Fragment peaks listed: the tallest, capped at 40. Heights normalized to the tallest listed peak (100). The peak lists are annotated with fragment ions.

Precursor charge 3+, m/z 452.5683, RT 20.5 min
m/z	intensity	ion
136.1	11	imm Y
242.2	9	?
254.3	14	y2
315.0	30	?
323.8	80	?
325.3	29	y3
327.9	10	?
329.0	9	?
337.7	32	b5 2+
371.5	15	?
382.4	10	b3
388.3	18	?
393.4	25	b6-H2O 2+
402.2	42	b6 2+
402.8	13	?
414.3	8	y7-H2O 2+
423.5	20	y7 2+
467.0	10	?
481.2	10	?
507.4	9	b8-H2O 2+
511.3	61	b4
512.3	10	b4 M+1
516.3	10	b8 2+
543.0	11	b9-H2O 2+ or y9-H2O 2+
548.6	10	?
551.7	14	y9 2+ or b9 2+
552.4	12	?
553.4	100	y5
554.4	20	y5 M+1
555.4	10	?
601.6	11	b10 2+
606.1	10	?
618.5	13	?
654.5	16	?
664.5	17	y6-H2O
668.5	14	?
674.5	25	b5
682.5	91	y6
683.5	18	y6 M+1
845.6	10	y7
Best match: SR[Label:13C(6)15N(4)]QEYEDIAVK[Label:13C(6)15N(2)]
How sure: confident, 99%
Modified residues: a heavy SILAC label on R2 and a heavy SILAC label on K11 | Chemical formula: C45[13C]12H92N10[15N]6O21 | Theoretical neutral mass: 1354.6848 Da | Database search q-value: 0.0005 | From protein: UDP-N-acetylglucosamine--peptide N-acetylglucosaminyltransferase 110 kDa subunit (Ogt, Q8CGY8) | Protein positions: 972-982 | Organism: Mus musculus | Order not shown by the fragments: S1-Q3, D7-I8

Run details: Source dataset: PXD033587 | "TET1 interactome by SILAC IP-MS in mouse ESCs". Organism of origin: Mus musculus. Digest: trypsin. Setup: LTQ Orbitrap Velos, CID. The fragment scans are low resolution (about ±0.5 m/z).